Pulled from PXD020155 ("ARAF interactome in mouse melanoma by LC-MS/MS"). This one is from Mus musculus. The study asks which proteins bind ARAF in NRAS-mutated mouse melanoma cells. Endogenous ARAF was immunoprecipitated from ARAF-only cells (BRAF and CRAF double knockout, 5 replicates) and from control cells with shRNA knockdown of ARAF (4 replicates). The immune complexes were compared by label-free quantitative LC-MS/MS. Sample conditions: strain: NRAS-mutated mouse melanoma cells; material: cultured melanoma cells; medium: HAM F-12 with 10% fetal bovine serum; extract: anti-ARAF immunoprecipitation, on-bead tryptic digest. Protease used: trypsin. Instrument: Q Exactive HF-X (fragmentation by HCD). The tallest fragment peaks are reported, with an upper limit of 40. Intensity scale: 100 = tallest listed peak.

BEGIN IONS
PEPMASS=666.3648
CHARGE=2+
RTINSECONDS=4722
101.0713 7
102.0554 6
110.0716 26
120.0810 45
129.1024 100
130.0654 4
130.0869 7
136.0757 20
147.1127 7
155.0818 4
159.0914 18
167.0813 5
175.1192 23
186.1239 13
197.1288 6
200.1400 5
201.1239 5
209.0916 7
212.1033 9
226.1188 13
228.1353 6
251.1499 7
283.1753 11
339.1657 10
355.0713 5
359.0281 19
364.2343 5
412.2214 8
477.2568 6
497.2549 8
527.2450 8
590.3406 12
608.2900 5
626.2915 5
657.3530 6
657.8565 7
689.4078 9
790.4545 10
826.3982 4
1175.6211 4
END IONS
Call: (pyro)-QINWTVLYRR, 90%
Elemental formula: C62H94N18O15
Matched intensity: 30%
Organism: Mus musculus
Observed mass: 1330.715 Da
Residues the ladder does not order: Q1-N3, W4-T5, V6-R9
Peak assignments:
- 175.1192: y1
- 339.1657: b3
- 626.2915: b5
- 477.2568: y3-NH3
- 590.3406: y4-NH3
- 689.4078: y5-NH3
- 790.4545: y6-NH3
- 608.2900: b5-H2O
- 197.1288: a2
- 657.3530: parent-H2O^2
- 657.8565: parent-NH3^2
- 101.0713: imm Q
- 136.0757: imm Y
- 159.0914: imm W